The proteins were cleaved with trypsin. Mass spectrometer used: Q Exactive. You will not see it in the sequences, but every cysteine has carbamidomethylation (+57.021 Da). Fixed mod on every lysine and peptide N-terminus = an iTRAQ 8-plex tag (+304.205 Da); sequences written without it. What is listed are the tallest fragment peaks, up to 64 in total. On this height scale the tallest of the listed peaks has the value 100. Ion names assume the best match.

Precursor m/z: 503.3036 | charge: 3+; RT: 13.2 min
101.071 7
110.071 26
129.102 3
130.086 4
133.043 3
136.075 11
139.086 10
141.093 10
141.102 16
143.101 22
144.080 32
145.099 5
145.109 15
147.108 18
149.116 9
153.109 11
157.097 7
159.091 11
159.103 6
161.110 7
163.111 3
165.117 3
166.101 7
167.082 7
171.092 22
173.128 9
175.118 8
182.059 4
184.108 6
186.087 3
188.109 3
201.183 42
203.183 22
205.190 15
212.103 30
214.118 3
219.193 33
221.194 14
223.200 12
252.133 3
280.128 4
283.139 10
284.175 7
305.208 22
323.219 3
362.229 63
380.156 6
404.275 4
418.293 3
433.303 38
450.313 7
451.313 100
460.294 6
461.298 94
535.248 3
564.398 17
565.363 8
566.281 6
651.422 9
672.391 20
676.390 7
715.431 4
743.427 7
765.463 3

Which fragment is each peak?
- 451.313: y1
- 564.398: y2
- 651.422: y3
- 765.463: y4
- 362.229: b1
- 461.298: b2
- 672.391: b4
- 743.427: b5
- 433.303: a2
- 715.431: a5
- 283.139: internal PNA
- 305.208: tag ion

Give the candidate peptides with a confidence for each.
{"GVPNANSIK": 0.99}

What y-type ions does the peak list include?
y1, y2, y3 and y4.

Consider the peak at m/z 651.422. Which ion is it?
The ion y3 gives the peak at m/z 651.422; it corresponds to the last 3 residues (SIK), charge 1+.

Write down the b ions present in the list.
b1, b2, b4 and b5.